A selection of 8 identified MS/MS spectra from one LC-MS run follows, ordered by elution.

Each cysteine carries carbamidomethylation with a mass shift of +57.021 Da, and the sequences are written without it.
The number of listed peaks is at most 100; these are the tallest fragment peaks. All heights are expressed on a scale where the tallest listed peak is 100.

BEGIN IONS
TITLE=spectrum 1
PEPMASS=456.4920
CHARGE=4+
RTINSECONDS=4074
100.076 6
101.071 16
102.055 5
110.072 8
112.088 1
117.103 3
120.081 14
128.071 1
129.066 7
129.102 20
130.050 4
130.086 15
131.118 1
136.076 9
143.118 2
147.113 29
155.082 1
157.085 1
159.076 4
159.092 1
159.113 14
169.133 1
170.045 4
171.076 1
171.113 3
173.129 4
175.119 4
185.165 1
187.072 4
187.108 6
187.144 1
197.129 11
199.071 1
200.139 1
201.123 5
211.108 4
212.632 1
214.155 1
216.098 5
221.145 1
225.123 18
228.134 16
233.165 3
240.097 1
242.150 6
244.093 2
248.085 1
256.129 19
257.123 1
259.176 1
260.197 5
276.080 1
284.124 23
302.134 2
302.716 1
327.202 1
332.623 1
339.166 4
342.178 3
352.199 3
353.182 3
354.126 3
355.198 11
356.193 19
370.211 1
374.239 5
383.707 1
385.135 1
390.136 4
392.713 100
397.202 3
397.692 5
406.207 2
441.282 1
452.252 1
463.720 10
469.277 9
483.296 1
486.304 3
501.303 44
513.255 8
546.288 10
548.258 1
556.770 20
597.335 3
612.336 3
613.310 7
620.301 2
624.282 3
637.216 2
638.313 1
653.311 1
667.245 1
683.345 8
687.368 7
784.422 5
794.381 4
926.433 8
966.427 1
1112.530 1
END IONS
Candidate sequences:
#1 VQQLQISVDQHGDNLK isolated at M+1, 0.90
Mods: none
Formula: C77H128N24O27
Explained intensity: 41%
Protein: Keratin, type II cytoskeletal 4 (KRT4, P19013)
Precursor neutral mass: 1821.939 Da (M+1 peak)
Fragment matches: y1 at 147.113; int SVD-H2O at 284.124; y10^2 at 556.770; y1-H2O at 129.102; b3 at 356.193; Imm-Q at 101.071; b2 at 228.134; y1-NH3 at 130.086; y5 at 546.288; y8^2 at 463.720; b4 at 469.277; y9^2 at 513.255; y6 at 683.345; Imm-H at 110.072; y8 at 926.433; y11^2 at 613.310; y2 at 260.197; y7-NH3^2 at 397.692; y3 at 374.239; b3-NH3 at 339.166; y7-NH3 at 794.381; b2-NH3 at 211.108; b5 at 597.335; y7-H2O^2 at 397.202; y6^2 at 342.178; int SVD at 302.134; y7^2 at 406.207; int QQL at 370.211; y10 at 1112.530; int QLQI at 483.296; b4-NH3 at 452.252; y10-NH3^2 at 548.258; a4 at 441.282; a2 at 200.139

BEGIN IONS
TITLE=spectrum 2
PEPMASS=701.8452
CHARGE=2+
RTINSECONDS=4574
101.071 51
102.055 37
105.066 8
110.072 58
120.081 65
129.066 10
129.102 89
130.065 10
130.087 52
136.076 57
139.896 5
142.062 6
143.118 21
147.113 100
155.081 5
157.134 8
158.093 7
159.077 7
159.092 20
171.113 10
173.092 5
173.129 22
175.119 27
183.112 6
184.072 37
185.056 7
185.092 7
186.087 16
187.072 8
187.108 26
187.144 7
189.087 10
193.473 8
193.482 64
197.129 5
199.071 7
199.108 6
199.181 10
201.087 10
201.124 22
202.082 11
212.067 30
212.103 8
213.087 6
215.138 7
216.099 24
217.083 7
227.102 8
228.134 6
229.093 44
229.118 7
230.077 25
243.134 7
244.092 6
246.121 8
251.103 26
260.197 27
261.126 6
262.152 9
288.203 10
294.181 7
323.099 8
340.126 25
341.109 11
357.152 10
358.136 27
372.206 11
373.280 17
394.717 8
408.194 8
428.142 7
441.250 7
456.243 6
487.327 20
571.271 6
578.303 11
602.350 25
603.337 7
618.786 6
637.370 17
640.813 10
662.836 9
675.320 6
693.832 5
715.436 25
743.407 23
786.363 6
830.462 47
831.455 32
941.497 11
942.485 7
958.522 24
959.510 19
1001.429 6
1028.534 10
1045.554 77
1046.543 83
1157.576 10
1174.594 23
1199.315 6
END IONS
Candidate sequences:
#1 NNQ(deam)SQDLDNLIK, 0.90
#2 NNQSQ(deam)DLDNLIK, 0.05
Too few site-determining ions to place the modification firmly.
Mods: deamidation on Q3
Formula: C57H95N17O24
Explained intensity: 40%
Protein: Sciellin (SCEL, O95171)
Precursor neutral mass: 1401.676 Da
Fragment matches for the first candidate: y1 at 147.113; y1-H2O at 129.102; y9 at 1045.554; y1-NH3 at 130.087; Imm-Q at 101.071; y7 at 830.462; b2 at 229.093; b2-NH3 at 212.067; b3 at 358.136; y2 at 260.197; y5 at 602.350; y6 at 715.436; b3-H2O at 340.126; y8 at 958.522; y10 at 1174.594; y4 at 487.327; y3 at 373.280; b3-NH3 at 341.109; y8-NH3 at 941.497; y10-NH3 at 1157.576; y9-NH3 at 1028.534; b4-NH3 at 428.142; int LDNL at 456.243

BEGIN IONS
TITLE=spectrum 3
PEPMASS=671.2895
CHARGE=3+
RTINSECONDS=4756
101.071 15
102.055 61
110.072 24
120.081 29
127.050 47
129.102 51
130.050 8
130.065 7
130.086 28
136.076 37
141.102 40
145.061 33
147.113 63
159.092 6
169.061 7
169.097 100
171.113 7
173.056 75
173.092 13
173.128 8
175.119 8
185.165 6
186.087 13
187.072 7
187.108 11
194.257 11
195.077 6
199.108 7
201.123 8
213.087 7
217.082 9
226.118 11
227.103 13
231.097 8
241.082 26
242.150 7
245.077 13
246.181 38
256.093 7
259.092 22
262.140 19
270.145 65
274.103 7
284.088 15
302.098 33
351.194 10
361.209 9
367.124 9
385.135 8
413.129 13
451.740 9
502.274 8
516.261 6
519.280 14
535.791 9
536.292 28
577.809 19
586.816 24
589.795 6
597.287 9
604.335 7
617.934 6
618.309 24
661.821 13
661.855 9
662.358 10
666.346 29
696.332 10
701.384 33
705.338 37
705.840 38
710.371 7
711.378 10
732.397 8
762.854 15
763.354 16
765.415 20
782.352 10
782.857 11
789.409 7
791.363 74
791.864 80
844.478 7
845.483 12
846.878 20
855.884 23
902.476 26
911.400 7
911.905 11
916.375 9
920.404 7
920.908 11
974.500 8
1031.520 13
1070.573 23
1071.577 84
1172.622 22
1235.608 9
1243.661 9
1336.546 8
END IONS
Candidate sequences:
#1 GN(deam)EEGDSSGFEHVFSGEVK, 0.99
Mods: deamidation on N2
Formula: C85H122N22O35
Explained intensity: 50%
Protein: Uridylate-specific endoribonuclease (ENDOU, P21128)
Precursor neutral mass: 2010.847 Da
Fragment matches: y15^2 13C at 791.864; b2 at 173.056; y15^2 at 791.363; y1 at 147.113; Imm-E at 102.055; y1-H2O at 129.102; y13^2 13C at 705.840; y2 at 246.181; y13^2 at 705.338; a2 at 145.061; b3 at 302.098; Imm-F at 120.081; y6 at 666.346; y1-NH3 at 130.086; y8 at 902.476; Imm-H at 110.072; y11^2 at 618.309; y16^2 at 855.884; y16-H2O^2 at 846.878; y7 at 765.415; y14^2 13C at 763.354; b3-H2O at 284.088; y14^2 at 762.854; y5 at 519.280; y12^2 at 661.821; y9 at 1031.520; b4-H2O at 413.129; y15-NH3^2 at 782.857; y17-H2O^2 13C at 911.905; y17^2 13C at 920.908; y15-H2O^2 at 782.352; y13-H2O^2 at 696.332; y8^2 at 451.740; y11 at 1235.608; a3 at 274.103; y17^2 at 920.404; y17-H2O^2 at 911.400; y10^2 at 589.795; y9^2 at 516.261

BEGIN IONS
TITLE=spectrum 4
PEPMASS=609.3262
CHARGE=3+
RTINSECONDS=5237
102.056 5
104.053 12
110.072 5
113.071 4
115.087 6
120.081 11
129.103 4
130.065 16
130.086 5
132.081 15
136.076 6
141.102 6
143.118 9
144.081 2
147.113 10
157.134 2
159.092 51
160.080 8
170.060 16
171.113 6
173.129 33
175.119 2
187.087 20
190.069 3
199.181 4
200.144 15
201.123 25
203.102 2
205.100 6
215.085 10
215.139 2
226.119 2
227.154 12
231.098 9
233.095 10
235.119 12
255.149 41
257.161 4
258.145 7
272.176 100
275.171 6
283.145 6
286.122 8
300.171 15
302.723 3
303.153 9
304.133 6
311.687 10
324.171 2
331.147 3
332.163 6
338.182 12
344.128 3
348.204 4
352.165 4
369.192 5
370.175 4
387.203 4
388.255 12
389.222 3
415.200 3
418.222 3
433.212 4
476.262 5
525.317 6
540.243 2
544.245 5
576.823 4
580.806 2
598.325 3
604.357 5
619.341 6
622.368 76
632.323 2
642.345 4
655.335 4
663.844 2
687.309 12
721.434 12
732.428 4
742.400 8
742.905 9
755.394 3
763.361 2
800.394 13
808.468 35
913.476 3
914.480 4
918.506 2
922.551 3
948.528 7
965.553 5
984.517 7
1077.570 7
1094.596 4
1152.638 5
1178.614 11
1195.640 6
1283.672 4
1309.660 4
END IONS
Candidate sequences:
#1 WISIMTER(cit)SVPHLQK, 0.99
Mods: citrullination on R8
Formula: C82H132N22O23S
Explained intensity: 60%
Precursor neutral mass: 1824.957 Da
Fragment matches: a2 at 272.176; y5 at 622.368; Imm-W at 159.092; y7 at 808.468; int IS-CO at 173.129; int IS at 201.123; b2 at 300.171; Imm-M at 104.053; y3 at 388.255; int PH at 235.119; y6 at 721.434; y10-NH3 at 1178.614; int MT-H2O at 215.085; int MT at 233.095; y1 at 147.113; y5^2 at 311.687; int TE at 231.098; y9-NH3 at 1077.570; y8-NH3 at 948.528; y2-NH3 at 258.145; int MT-CO at 205.100; y10 at 1195.640; y2 at 275.171; y4 at 525.317; int SIM at 332.163; Imm-E at 102.056; y1-NH3 at 130.086; int PHLQ at 476.262; Imm-H at 110.072; b3-H2O at 369.192; y8 at 965.553; y11-NH3^2 at 655.335; y9 at 1094.596; y11-NH3 at 1309.660; y1-H2O at 129.103; b3 at 387.203; int PHL at 348.204; y2-H2O at 257.161; int SIMT at 433.212; y13-NH3^2 at 755.394; y10^2 at 598.325; int TE-CO at 203.102; y11^2 at 663.844

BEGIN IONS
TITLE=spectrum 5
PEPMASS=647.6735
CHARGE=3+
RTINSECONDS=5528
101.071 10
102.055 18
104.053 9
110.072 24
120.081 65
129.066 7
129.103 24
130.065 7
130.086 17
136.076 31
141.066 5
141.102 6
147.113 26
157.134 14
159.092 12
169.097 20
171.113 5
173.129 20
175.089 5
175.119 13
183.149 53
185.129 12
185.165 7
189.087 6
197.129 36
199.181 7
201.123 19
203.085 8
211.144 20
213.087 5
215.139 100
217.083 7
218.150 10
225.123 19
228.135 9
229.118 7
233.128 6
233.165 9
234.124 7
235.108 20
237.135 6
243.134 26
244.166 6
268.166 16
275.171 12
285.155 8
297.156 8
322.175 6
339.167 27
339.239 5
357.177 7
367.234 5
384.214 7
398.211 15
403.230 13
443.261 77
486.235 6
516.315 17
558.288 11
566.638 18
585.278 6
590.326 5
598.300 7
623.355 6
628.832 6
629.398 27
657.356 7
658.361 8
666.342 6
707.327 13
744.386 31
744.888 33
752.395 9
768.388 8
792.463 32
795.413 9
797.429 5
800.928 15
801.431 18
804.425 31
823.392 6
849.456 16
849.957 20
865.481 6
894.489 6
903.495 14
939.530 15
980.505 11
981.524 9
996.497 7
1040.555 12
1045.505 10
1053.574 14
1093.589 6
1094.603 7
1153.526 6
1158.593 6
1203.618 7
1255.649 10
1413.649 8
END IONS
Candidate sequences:
#1 ELPLGVQYHVFVDPAGAK isolated at M+1, 0.85
Mods: none
Formula: C91H138N22O25
Explained intensity: 61%
Protein: Fucose-1-phosphate guanylyltransferase (FPGT, O14772)
Precursor neutral mass: 1939.999 Da (M+1 peak)
Fragment matches: a2 at 215.139; y5 at 443.261; Imm-F at 120.081; int LP-CO at 183.149; y14^2 13C at 744.888; y14^2 at 744.386; Imm-Y at 136.076; y8 at 804.425; y1 at 147.113; b2 at 243.134; y1-H2O at 129.103; Imm-H at 110.072; int PA at 169.097; int LP at 211.144; y16^2 13C at 849.957; b2-H2O at 225.123; y2-NH3 at 201.123; y15^2 13C at 801.431; y16^3 at 566.638; a1 at 102.055; y1-NH3 at 130.086; y16^2 at 849.456; int PLG at 268.166; y15^2 at 800.928; y9 at 903.495; y3 at 275.171; y10 at 1040.555; y6 at 558.288; y2 at 218.150; Imm-Q at 101.071; int VQ at 228.135; y7 13C at 658.361; int PAGA at 297.156; int GVQ at 285.155; y7 at 657.356; y11 at 1203.618; int AG at 129.066; int PA-CO at 141.102; b3-H2O at 322.175; y12^2 at 666.342; int HV at 237.135; int PLGV at 367.234; int LG at 171.113; int DP at 213.087

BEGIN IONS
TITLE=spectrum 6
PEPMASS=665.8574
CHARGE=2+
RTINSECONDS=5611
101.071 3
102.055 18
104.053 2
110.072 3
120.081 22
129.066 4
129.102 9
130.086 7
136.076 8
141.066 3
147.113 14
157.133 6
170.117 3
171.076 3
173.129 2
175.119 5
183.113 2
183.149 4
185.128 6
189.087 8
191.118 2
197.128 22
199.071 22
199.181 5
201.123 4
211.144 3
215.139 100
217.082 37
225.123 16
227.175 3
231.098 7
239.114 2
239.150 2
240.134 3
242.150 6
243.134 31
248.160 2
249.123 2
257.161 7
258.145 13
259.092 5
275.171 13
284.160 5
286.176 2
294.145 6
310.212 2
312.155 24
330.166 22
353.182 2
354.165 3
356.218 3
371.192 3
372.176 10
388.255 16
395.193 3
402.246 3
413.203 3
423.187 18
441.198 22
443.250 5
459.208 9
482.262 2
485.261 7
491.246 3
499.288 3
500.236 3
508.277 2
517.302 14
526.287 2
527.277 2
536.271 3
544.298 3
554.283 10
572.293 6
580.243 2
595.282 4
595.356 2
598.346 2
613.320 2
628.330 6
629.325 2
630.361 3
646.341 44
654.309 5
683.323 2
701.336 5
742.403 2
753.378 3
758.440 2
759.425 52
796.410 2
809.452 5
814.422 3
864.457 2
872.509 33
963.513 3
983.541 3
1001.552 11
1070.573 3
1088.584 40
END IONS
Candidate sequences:
#1 ELSELIEQ(deam)LQK, 0.99
Mods: deamidation on Q8
Formula: C58H99N13O22
Explained intensity: 77%
Protein: Periplakin (PPL, O60437)
Precursor neutral mass: 1329.700 Da
Fragment matches: a2 at 215.139; y6 at 759.425; y5 at 646.341; y9 at 1088.584; int SE at 217.082; y7 at 872.509; b2 at 243.134; b3-H2O at 312.155; int SE-H2O at 199.071; b4-H2O at 441.198; b3 at 330.166; a1 at 102.055; y3 at 388.255; b2-H2O at 225.123; y4 at 517.302; y1 at 147.113; y2 at 275.171; y2-NH3 at 258.145; y8 at 1001.552; int IEQ(deam) at 372.176; b5-H2O at 554.283; y1-H2O at 129.102; b4 at 459.208; int SE-CO at 189.087; int ELIE at 485.261; int EQ(deam)-CO at 231.098; y1-NH3 at 130.086; y2-H2O at 257.161; b5 at 572.293; int LQ at 242.150; y5-H2O at 628.330; int LI-CO at 199.181; int LSEL at 443.250; int EQ(deam) at 259.092; int LS at 201.123; y4-H2O at 499.288; int LI at 227.175; int ELI at 356.218; Imm-Q at 101.071; a5 at 544.298; int Q(deam)LQ at 371.192; y8-H2O at 983.541; int IEQ(deam)-H2O at 354.165; b7 at 814.422; y9-H2O at 1070.573; int EQ(deam)LQ at 500.236; int LS-CO at 173.129; int LS-H2O at 183.113; y6-NH3 at 742.403; b7-H2O at 796.410

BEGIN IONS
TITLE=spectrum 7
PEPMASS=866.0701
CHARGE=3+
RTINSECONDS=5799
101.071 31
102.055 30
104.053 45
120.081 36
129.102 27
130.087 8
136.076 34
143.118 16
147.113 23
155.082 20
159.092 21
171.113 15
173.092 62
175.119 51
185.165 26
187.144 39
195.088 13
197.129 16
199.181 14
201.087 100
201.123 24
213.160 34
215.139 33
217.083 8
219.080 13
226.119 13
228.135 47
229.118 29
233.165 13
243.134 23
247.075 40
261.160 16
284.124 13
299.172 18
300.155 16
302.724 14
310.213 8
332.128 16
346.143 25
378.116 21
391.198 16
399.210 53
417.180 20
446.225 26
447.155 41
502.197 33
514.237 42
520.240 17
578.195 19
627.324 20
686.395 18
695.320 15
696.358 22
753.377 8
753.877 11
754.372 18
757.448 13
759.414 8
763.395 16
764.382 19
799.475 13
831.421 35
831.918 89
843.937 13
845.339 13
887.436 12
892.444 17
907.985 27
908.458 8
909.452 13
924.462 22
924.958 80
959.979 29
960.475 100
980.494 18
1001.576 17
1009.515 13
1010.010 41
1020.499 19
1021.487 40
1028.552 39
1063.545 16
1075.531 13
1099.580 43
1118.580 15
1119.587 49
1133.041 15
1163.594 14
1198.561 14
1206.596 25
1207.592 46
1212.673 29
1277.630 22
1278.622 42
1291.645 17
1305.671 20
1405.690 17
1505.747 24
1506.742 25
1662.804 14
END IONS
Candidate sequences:
#1 AEMDMVAWGVDLASVEQHIN(deam)SHR, 0.99
Mods: deamidation on N20
Formula: C110H170N32O37S2
Explained intensity: 52%
Protein: Desmoplakin (DSP, P15924)
Precursor neutral mass: 2595.188 Da
Fragment matches: b2 at 201.087; y17^2 at 960.475; y15^2 at 831.918; y16^2 at 924.958; a2 at 173.092; y3 at 399.210; y1 at 175.119; y10 at 1207.592; Imm-M at 104.053; y11 at 1278.622; y4 at 514.237; y18^2 at 1010.010; b4 at 447.155; int MD at 247.075; y8 at 1021.487; Imm-Q at 101.071; Imm-E at 102.055; int DL at 229.118; y13 at 1506.742; int DMV at 346.143; int DL-CO at 201.123; y12^2 at 696.358; Imm-W at 159.092; int MDM at 378.116; int DMVA at 417.180; y5 at 627.324; y6 at 764.382; b5 at 578.195; y13^2 13C at 754.372; y7 at 892.444; int VA-CO at 143.118; b3 at 332.128; int DLA at 300.155; y20^2 at 1133.041; int VA at 171.113; y21^2 at 1198.561; y15 at 1662.804; y19^2 at 1075.531; int MD-CO at 219.080; y13^2 at 753.877

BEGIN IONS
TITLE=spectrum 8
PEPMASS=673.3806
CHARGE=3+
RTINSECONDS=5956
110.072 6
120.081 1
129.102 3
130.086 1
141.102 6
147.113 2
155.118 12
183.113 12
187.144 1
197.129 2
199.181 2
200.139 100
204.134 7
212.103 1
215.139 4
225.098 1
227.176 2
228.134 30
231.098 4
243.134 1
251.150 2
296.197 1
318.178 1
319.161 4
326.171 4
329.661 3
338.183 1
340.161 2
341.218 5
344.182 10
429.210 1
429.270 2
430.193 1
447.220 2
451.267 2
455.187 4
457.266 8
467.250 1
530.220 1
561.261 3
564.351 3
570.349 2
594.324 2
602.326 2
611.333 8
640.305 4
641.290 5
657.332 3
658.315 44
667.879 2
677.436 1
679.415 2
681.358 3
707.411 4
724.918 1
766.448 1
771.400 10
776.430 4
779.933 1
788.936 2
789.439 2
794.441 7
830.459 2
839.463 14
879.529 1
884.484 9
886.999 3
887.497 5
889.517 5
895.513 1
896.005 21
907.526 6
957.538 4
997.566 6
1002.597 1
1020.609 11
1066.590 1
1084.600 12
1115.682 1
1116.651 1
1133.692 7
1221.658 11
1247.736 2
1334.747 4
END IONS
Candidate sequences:
#1 NIITEIIHSILLPNQN(deam)GK, 0.95
#2 NIITEIIHSILLPNQ(deam)NGK, 0.05
Too few site-determining ions to place the modification firmly.
Mods: deamidation on N16
Formula: C90H152N24O28
Explained intensity: 77%
Protein: BPI fold-containing family B member 1 (BPIFB1, Q8TDL5)
Precursor neutral mass: 2017.120 Da
Fragment matches for the first candidate: a2 at 200.139; y6 at 658.315; b2 at 228.134; y16^2 at 896.005; y15^2 at 839.463; y10 at 1084.600; y11 at 1221.658; int ITE at 344.182; y7 at 771.400; y8 at 884.484; y11^2 at 611.333; int IITE at 457.266; y2 at 204.134; y9 at 997.566; Imm-H at 110.072; y16-NH3^2 at 887.497; b3 at 341.218; y6-NH3 at 641.290; int ITE-H2O at 326.171; int PNQN(deam) at 455.187; y12 at 1334.747; y3 at 319.161; int TE at 231.098; int IT at 215.139; y16-H2O^2 at 886.999; y6^2 at 329.661; y5 at 561.261; y1-H2O at 129.102; y12^2 at 667.879; int IIHS at 451.267; int II-CO at 199.181; y4 at 447.220; y11-H2O^2 at 602.326; y15-H2O^2 at 830.459; y14^2 13C at 789.439; y1 at 147.113; int IH at 251.150; y14^2 at 788.936; int IT-H2O at 197.129; int PNQ at 340.161; b11 at 1247.736; int II at 227.176; b10-H2O at 1116.651; int IHS at 338.183; int IT-CO at 187.144; y1-NH3 at 130.086; y4-H2O at 429.210; int EI at 243.134; int PN at 212.103; int HS at 225.098; y14-H2O^2 at 779.933; y4-NH3 at 430.193; y10-H2O at 1066.590

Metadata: The sample comes from Homo sapiens. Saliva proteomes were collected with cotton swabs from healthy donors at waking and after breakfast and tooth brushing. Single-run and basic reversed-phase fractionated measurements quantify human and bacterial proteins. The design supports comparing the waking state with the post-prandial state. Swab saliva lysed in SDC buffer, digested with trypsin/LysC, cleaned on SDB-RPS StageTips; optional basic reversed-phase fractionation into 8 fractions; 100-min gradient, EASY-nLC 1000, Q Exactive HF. Conditions of this sample: material: saliva; clinical group: healthy; fraction: 7. The digesting enzyme was trypsin. Fragmentation: HCD.